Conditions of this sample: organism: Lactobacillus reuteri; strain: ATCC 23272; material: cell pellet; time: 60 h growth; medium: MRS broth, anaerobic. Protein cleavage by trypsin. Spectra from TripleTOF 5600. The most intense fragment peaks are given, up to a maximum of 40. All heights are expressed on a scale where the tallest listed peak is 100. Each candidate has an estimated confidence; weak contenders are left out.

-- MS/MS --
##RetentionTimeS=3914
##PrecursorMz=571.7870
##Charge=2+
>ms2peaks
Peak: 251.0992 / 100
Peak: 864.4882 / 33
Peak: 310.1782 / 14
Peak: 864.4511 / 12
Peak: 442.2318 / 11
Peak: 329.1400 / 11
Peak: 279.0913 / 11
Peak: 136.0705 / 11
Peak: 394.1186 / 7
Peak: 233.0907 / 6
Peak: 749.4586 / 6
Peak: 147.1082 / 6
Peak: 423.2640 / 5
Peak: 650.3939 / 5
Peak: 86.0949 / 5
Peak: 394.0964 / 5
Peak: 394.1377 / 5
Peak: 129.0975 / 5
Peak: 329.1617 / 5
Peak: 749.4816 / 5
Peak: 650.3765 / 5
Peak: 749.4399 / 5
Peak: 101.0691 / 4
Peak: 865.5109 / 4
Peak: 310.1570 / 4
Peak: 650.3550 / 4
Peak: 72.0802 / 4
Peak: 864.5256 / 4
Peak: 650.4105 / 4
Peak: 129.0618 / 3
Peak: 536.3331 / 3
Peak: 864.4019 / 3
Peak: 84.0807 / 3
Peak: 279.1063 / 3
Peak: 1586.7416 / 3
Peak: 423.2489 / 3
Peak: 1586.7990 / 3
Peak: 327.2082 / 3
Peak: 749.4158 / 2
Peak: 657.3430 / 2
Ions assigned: a2 = 251.0992, y7 = 864.4882, y2 = 310.1782, internal-DVNL = 442.2318, b2 = 279.0913, b3 = 394.1186, y6 = 749.4586, y1 = 147.1082, y3 = 423.2640, y5 = 650.3939, immonium L/I = 86.0949, immonium V = 72.0802, y4 = 536.3331, immonium K-NH3 = 84.0807, internal-VNL = 327.2082
Ranking: {"DYDVNLLYK": "confident"}
Modified residues: none; Chemical formula: C53H79N11O17; Theoretical neutral mass: 1141.5655 Da; Error: -5.3 ppm; Share of listed intensity explained: 64%; Source protein: Substrate-binding region of ABC-type glycine betaine transport system (Lreu_0184, A5VHY0); Species: Limosilactobacillus reuteri; Precursor neutral mass: 1141.559 Da; Order not shown by the fragments: D1-Y2